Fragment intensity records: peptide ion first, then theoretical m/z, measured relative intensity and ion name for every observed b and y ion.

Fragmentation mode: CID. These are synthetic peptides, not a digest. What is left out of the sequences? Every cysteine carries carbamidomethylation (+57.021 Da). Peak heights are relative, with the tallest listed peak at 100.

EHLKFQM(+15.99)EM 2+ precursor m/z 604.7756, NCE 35
267.109; 35 <b2>
279.101; 13 <y2>
380.193; 43 <b3>
392.211; 4 <b6²⁺>
426.136; 43 <y3>
465.729; 13 <b7²⁺>
508.288; 17 <b4>
530.250; 100 <b8²⁺>
540.254; 74 <y8²⁺>
554.195; 26 <y4>
655.356; 9 <b5>
701.263; 43 <y5>
783.415; 17 <b6>
829.358; 87 <y6>
930.450; 17 <b7>
942.442; 78 <y7>

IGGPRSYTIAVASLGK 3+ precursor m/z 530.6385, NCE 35
171.113; 3 <b2>
204.134; 3 <y2>
228.134; 1 <b3>
241.148; 1 <b5²⁺>
287.682; 7 <y6²⁺>
317.218; 5 <y3>
323.200; 15 <y7²⁺>
366.195; 3 <b7²⁺>
379.742; 16 <y8²⁺>
404.250; 29 <y4>
416.719; 18 <b8²⁺>
430.266; 6 <y9²⁺>
473.261; 40 <b9²⁺>
475.287; 77 <y5>
481.288; 6 <b5>
508.780; 48 <b10²⁺>
511.798; 30 <y10²⁺>
558.314; 35 <b11²⁺>
568.320; 2 <b6>
574.356; 87 <y6>
593.833; 28 <b12²⁺>
633.364; 5 <y12²⁺>
637.349; 6 <b13²⁺>
645.393; 100 <y7>
681.891; 8 <y13²⁺>
693.891; 2 <b14²⁺>
710.401; 17 <y14²⁺>
722.401; 18 <b15²⁺>
731.383; 11 <b7>
738.912; 24 <y15²⁺>
758.477; 11 <y8>
832.431; 34 <b8>
859.525; 4 <y9>
945.515; 14 <b9>
1016.552; 9 <b10>

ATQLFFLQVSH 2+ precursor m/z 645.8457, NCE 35
243.109; 16 <y2>
301.151; 16 <b3>
342.177; 32 <y3>
414.235; 37 <b4>
439.232; 2 <y7²⁺>
470.236; 55 <y4>
495.774; 6 <y8²⁺>
559.803; 48 <y9²⁺>
561.303; 61 <b5>
583.320; 53 <y5>
610.327; 18 <y10²⁺>
708.372; 35 <b6>
730.388; 92 <y6>
821.456; 44 <b7>
877.457; 100 <y7>
949.514; 29 <b8>
990.541; 40 <y8>
1048.583; 26 <b9>
1118.599; 8 <y9>
1135.615; 21 <b10>

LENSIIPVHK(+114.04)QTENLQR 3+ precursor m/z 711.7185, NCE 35
243.134; 5 <b2>
357.177; 3 <b3>
380.701; 1 <y6²⁺>
416.262; 1 <y3>
444.209; 3 <b4>
530.305; 3 <y4>
557.293; 8 <b5>
565.799; 2 <y8²⁺>
623.351; 1 <b10²⁺>
634.329; 4 <y9²⁺>
659.347; 3 <y5>
670.377; 6 <b6>
683.863; 3 <y10²⁺>
687.380; 2 <b11²⁺>
732.389; 41 <y11²⁺>
760.395; 2 <y6>
788.931; 100 <y12²⁺>
802.426; 1 <b13²⁺>
845.473; 23 <y13²⁺>
888.453; 11 <y7>
915.989; 2 <b15²⁺>
946.011; 23 <y15²⁺>
1003.557; 1 <b9>
1010.532; 2 <y16²⁺>

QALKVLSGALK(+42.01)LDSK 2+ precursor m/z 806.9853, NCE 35
234.145; 2 <y2>
313.187; 4 <b3>
349.172; 3 <y3>
399.248; 2 <b8²⁺>
441.282; 1 <b4>
462.256; 5 <y4>
537.314; 2 <y10²⁺>
540.350; 3 <b5>
576.361; 1 <b11²⁺>
586.848; 1 <y11²⁺>
632.361; 8 <y5>
632.903; 1 <b12²⁺>
650.895; 7 <y12²⁺>
653.434; 5 <b6>
690.417; 2 <b13²⁺>
707.437; 8 <y13²⁺>
733.932; 9 <b14²⁺>
740.466; 4 <b7>
742.956; 4 <y14²⁺>
745.445; 5 <y6>
797.488; 100 <b8>
816.483; 3 <y7>
868.525; 1 <b9>
873.504; 14 <y8>
960.536; 19 <y9>
981.609; 3 <b10>
1073.620; 29 <y10>
1151.715; 3 <b11>
1172.688; 18 <y11>
1264.799; 4 <b12>
1300.783; 4 <y12>
1379.826; 8 <b13>
1413.868; 1 <y13>
1466.858; 2 <b14>

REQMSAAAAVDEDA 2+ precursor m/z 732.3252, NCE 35
334.124; 2 <y3>
423.200; 3 <b8²⁺>
449.151; 27 <y4>
458.719; 21 <b9²⁺>
508.253; 16 <b10²⁺>
545.250; 2 <b4>
548.220; 19 <y5>
565.767; 6 <b11²⁺>
619.257; 24 <y6>
630.288; 21 <b12²⁺>
632.282; 6 <b5>
687.801; 28 <b13²⁺>
690.294; 18 <y7>
703.319; 8 <b6>
761.331; 4 <y8>
774.356; 29 <b7>
832.368; 3 <y9>
845.393; 42 <b8>
916.431; 46 <b9>
1015.499; 100 <b10>
1130.526; 10 <b11>
1259.568; 2 <b12>

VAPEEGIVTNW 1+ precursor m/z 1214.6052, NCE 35
526.251; 7 <b5>
583.272; 1 <b6>
689.362; 2 <y6>
696.356; 21 <b7>
795.425; 31 <b8>
818.404; 3 <y7>
896.472; 8 <b9>
947.447; 1 <y8>
1010.515; 19 <b10>
1044.500; 100 <y9>
1115.537; 1 <y10>

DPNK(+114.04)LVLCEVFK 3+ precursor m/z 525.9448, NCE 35
213.087; 6 <b2>
285.138; 2 <b4²⁺>
294.181; 8 <y2>
341.680; 17 <b5²⁺>
391.214; 51 <b6²⁺>
393.250; 3 <y3>
398.207; 35 <y6²⁺>
447.756; 54 <b7²⁺>
504.283; 13 <y8²⁺>
569.268; 9 <b4>
592.292; 3 <b9²⁺>
625.352; 8 <y9²⁺>
641.827; 6 <b10²⁺>
682.352; 100 <b5>
715.361; 4 <b11²⁺>
781.420; 23 <b6>
795.407; 79 <y6>
894.475; 15 <y7>